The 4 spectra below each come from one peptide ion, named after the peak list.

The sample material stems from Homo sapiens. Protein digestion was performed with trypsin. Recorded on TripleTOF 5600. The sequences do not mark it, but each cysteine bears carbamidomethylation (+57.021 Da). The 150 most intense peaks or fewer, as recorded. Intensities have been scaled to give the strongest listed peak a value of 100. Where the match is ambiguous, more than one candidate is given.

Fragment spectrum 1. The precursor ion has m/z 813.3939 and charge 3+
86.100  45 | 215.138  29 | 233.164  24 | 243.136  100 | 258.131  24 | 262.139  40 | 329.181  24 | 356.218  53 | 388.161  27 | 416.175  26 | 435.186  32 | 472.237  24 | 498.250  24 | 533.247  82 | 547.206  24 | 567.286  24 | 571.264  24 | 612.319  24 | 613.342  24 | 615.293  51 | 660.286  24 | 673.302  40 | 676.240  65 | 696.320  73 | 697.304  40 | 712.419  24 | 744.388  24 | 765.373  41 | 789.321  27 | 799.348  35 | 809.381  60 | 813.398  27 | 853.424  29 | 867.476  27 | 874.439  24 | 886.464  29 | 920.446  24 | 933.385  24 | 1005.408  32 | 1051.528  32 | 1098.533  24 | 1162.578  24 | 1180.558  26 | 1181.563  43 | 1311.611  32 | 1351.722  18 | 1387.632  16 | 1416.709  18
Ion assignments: 262.14 -> y2+ +DK, 533.25 -> y5+ +GVD, 696.32 -> y6+ +Y, 1051.53 -> y9+ +LEL, 1180.56 -> y10+ +E, 1311.61 -> y11+ +M, 1098.53 -> y20++, 243.14 -> b2+ +LE, 356.22 -> b3+ +L, 712.42 -> b7+, 258.13 -> y5-H2O++, 920.45 -> y8-H2O+, 1162.58 -> y10-H2O+, 215.14 -> a2+, 813.40 -> parent+++, 435.19 -> internal YGVD, 676.24 -> internal PASCME
Possible sequences:
#1 LELLVGSPASCMELELYGVDDK (90%)
Explained intensity: 44%; Bond coverage: 9 of 21; Order not fixed by the main ion series: L1-E2, L4-S7, P8-C11, L14-L16, G18-D20, D21-K22

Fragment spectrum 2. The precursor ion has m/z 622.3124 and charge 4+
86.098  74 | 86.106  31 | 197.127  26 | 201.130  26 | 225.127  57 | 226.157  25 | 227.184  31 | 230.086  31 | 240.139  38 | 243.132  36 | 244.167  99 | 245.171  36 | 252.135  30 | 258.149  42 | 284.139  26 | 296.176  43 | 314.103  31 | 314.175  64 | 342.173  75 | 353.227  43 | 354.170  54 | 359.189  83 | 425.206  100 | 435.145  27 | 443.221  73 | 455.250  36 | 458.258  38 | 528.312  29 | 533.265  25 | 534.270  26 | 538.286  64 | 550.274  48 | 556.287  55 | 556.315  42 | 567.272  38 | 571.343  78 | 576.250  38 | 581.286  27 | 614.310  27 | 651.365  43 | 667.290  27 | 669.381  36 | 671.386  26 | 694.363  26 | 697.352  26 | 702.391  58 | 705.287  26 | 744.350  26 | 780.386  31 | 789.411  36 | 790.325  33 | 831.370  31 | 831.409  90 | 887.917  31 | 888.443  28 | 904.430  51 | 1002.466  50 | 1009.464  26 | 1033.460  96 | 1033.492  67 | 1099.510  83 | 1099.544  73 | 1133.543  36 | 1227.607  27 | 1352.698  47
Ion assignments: 533.27 -> y4+, 1002.47 -> y9+, 1099.54 -> y10+ +P, 550.27 -> y10++, 1227.61 -> y11+ +K, 614.31 -> y11++, 744.35 -> y13++ +ME, 831.41 -> y15++ +SS, 455.25 -> b4+, 694.36 -> b13++, 581.29 -> b6-H2O+, 314.18 -> a3+, 86.10 -> immonium L/I
Possible sequences:
#1 (+42.01)-ADLLGSILSSMEKPPSLGDQETR (90%)
Explained intensity: 20%; Bond coverage: 7 of 22; Order not fixed by the main ion series: A1-L4, G5-L8, M11-E12, P15-D19, Q20-R23

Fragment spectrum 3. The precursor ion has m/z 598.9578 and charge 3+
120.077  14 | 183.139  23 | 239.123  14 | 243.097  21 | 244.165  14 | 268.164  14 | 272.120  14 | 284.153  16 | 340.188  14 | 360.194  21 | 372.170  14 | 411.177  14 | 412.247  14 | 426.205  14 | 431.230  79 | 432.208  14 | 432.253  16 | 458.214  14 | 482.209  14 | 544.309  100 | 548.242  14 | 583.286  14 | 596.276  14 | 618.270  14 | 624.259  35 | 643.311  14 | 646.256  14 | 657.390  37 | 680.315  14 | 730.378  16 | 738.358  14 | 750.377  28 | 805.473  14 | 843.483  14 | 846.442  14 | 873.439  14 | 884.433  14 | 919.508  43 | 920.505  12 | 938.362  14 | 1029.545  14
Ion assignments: 360.19 -> y3+ +NAR, 431.23 -> y4+ +A, 544.31 -> y5+ +L, 657.39 -> y6+ +L, 919.51 -> y8+ +DF, 646.26 -> b7+, 412.25 -> internal LLAN, 120.08 -> immonium F, 920.51 -> y8+ M+1
Possible sequences:
#1 SDEGLGSMVDFLLANAR (90%)
Explained intensity: 39%; Bond coverage: 6 of 16; Order not fixed by the main ion series: S1-S7, M8-V9, D10-F11, N15-R17

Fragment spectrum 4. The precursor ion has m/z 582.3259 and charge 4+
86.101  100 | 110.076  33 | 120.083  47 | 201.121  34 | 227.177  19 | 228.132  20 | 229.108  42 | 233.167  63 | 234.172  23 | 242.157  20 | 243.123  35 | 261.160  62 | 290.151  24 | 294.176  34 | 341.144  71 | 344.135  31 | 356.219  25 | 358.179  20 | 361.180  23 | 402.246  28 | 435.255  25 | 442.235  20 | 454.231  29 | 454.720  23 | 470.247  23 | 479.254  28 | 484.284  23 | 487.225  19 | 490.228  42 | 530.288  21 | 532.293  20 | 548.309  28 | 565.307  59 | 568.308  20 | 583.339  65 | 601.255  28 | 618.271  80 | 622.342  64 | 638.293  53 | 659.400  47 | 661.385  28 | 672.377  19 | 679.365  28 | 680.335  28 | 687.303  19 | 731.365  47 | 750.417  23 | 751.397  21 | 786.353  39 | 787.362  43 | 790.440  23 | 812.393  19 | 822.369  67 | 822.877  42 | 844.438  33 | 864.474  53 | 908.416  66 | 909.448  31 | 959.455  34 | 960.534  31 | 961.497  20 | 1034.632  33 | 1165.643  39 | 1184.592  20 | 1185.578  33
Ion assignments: 294.18 -> y2+ +FK, 750.42 -> y6+, 864.47 -> y7+ +N, 261.16 -> b2+ +FL, 1034.63 -> b9+, 233.17 -> a2+, 120.08 -> immonium F, 234.17 -> a2+ M+1
Possible sequences:
#1 FLIIPLHSLMPTVNQTQVFK (90%)
Explained intensity: 15%; Bond coverage: 5 of 19; Order not fixed by the main ion series: F1-L2, I3-L9, M10-V13, Q15-V18, F19-K20